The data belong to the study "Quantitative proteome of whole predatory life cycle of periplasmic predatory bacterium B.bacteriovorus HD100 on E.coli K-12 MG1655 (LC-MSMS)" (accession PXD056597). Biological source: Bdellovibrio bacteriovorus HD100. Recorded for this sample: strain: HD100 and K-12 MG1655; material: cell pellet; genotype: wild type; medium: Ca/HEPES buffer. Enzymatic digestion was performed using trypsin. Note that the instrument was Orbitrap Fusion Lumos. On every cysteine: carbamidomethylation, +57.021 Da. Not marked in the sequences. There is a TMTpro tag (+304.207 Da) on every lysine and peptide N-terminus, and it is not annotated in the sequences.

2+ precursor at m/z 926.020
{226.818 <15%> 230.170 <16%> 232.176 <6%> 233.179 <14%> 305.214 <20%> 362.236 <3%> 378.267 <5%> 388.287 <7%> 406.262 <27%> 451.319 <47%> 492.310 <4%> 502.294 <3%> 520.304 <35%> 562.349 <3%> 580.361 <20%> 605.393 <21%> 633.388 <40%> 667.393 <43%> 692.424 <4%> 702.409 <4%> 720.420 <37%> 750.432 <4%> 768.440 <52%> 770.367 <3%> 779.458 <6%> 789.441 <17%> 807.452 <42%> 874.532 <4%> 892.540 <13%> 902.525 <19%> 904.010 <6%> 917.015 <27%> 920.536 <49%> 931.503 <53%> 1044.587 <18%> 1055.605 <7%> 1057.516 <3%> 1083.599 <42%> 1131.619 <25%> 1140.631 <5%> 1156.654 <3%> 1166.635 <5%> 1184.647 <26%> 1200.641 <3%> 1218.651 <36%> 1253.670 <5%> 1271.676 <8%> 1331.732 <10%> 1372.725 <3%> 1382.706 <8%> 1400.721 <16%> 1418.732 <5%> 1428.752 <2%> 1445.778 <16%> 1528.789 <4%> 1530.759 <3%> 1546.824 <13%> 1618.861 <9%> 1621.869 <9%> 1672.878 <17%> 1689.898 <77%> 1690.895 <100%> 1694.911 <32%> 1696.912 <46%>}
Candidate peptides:
1. TNLSSLYTSEK | near certain
PTMs: only the fixed ones
Molecular formula: C69[13C]14H137N15[15N]4O27
Monoisotopic mass: 1850.0282 Da
Intensity explained: 68%
Identified fragments: 305.214 (tag ion) | 378.267 (a1) | 406.262 (b1) | 451.319 (y1) | 492.310 (a2) | 502.294 (b2-H2O) | 520.304 (b2) | 562.349 (y2-H2O) | 580.361 (y2) | 605.393 (a3) | 633.388 (b3) | 667.393 (y3) | 692.424 (a4) | 702.409 (b4-H2O) | 720.420 (b4) | 750.432 (y4-H2O) | 768.440 (y4) | 779.458 (a5) | 789.441 (b5-H2O) | 807.452 (b5) | 892.540 (a6) | 902.525 (b6-H2O) | 917.015 (precursor-H2O++) | 920.536 (b6) | 931.503 (y5) | 1044.587 (y6) | 1055.605 (a7) | 1083.599 (b7) | 1131.619 (y7) | 1156.654 (a8) | 1166.635 (b8-H2O) | 1184.647 (b8) | 1200.641 (y8-H2O) | 1218.651 (y8) | 1253.670 (b9-H2O) | 1271.676 (b9) | 1331.732 (y9) | 1372.725 (a10) | 1382.706 (b10-H2O) | 1400.721 (b10) | 1428.752 (y10-NH3) | 1445.778 (y10)